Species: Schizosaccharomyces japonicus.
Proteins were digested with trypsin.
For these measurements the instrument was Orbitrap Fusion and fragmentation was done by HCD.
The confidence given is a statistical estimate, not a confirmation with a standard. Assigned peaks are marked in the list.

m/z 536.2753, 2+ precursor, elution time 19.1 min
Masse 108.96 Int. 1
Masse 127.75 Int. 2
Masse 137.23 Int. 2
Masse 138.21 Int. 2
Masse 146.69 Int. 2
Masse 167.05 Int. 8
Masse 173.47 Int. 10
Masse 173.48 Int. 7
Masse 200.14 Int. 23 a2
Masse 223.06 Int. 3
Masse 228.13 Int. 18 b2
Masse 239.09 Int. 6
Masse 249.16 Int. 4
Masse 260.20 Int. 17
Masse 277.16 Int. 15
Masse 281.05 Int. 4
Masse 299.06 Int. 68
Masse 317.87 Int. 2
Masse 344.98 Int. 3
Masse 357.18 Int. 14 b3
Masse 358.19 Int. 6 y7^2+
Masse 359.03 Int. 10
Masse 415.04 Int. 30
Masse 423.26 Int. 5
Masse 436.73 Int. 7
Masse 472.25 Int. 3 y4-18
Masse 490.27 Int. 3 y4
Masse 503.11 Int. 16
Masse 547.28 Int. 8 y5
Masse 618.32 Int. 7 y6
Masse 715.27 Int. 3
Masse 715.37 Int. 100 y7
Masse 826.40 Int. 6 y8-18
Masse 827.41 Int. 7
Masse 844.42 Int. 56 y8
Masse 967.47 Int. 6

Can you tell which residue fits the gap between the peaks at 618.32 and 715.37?
The match is proline (P): gap 97.05, residue mass 97.05.

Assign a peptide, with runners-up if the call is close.
NIEPAGSVER 99%

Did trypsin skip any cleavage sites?
None were missed.

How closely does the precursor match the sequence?
Compared with the calculated m/z (536.2751), the error amounts to +0.4 ppm.